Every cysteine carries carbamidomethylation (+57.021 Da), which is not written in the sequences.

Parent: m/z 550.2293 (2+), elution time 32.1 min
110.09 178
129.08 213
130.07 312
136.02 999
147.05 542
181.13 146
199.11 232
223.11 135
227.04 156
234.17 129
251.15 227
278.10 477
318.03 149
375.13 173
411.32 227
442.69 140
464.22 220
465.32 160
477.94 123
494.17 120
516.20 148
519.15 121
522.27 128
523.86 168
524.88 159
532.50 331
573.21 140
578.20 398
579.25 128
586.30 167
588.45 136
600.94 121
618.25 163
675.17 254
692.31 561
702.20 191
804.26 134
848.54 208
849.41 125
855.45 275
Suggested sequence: EDYNNWMK
Confidence: 99%
PTMs: none
Elemental formula: C48H66N12O16S
Calculated monoisotopic mass: 1098.4440 Da
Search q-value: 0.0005
Taxon: Homo sapiens
Precursor neutral mass: 1098.444 Da
Annotation: {"y1-H2O": 129.08, "y1-NH3": 130.07, "Imm-Y": 136.02, "y1": 147.05, "b2-H2O": 227.04, "y2": 278.10, "y3": 464.22, "a4": 494.17, "b4": 522.27, "y4": 578.20, "y4 iso1": 579.25, "b5-H2O": 618.25, "y5": 692.31, "b6-H2O": 804.26, "y6": 855.45}

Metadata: Sampled organism(s): Homo sapiens. Sample conditions: material: skeletal muscle biopsy; clinical group: healthy (no neuromuscular disorder); extract: whole tissue protein lysate, tryptic digest. Proteolysis: trypsin. Instrument = Orbitrap Fusion Lumos; fragmentation = HCD. Fragments were measured at unit resolution, so match them within 0.5 m/z.